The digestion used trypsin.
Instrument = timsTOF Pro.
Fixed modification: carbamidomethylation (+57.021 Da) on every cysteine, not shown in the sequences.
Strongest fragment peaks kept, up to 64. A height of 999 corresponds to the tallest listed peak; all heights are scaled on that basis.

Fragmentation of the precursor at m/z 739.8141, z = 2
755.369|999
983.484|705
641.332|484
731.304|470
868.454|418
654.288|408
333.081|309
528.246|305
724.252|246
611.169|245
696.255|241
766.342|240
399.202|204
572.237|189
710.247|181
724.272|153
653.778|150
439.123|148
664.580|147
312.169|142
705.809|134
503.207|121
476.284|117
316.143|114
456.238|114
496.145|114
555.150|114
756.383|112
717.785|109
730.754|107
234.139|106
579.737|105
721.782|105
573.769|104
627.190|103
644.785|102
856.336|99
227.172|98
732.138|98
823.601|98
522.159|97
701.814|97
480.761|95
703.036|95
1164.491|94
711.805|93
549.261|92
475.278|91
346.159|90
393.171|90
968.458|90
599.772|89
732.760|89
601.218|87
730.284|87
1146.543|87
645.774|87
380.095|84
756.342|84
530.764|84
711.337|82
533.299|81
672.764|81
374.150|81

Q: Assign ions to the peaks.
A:
| m/z | ion |
|---|---|
| 312.17 | y2+ |
| 333.08 | b3+ |
| 399.20 | y3+ |
| 439.12 | internal DCY |
| 456.24 | internal DINL |
| 496.15 | b4+ |
| 528.25 | y4+ |
| 573.77 | y9++ |
| 611.17 | b5+ |
| 641.33 | y5+ |
| 644.79 | y10-H2O++ |
| 653.78 | y10++ |
| 696.26 | a6+ |
| 724.25 | b6+ |
| 731.30 | p-NH3++ |
| 755.37 | y6+ |
| 868.45 | y7+ |
| 983.48 | y8+ |
| 1146.54 | y9+ |

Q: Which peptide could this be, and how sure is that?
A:
  GDCYDINLESHR - confident, 99%